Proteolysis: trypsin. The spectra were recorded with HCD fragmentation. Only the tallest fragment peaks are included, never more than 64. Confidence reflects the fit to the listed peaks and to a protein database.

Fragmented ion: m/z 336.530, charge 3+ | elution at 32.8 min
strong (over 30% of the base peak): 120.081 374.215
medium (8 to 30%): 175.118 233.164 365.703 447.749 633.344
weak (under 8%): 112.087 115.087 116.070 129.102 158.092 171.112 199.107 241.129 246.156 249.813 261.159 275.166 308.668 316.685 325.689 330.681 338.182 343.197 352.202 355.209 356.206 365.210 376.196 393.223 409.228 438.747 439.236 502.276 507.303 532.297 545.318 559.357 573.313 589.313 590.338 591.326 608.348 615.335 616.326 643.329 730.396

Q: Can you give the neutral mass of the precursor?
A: 1006.568 Da, calculated as (m/z − 1.00728) × 3.

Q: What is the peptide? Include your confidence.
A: LFPTRFAR
Confidence: 0.99
Not ruled out: none in contention

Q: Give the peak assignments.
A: 112.087 (R-NH3 immonium), 120.081 (F immonium), 158.092 (y1-NH3), 171.112 (int(PT-CO)), 175.118 (y1), 199.107 (int(PT)), 233.164 (a2), 246.156 (y2), 249.813 (y6 3+), 261.159 (b2), 275.166 (y4 2+), 316.685 (y5-H2O 2+), 325.689 (y5 2+), 355.209 (int(PTR)), 365.210 (y6-H2O 2+), 365.703 (y6-NH3 2+), 374.215 (y6 2+), 376.196 (y3-NH3), 393.223 (y3), 438.747 (y7-H2O 2+), 439.236 (y7-NH3 2+), 447.749 (y7 2+), 502.276 (int(FPTR)), 532.297 (y4-NH3), 573.313 (int(PTRFA)), 633.344 (y5-NH3), 730.396 (y6-NH3)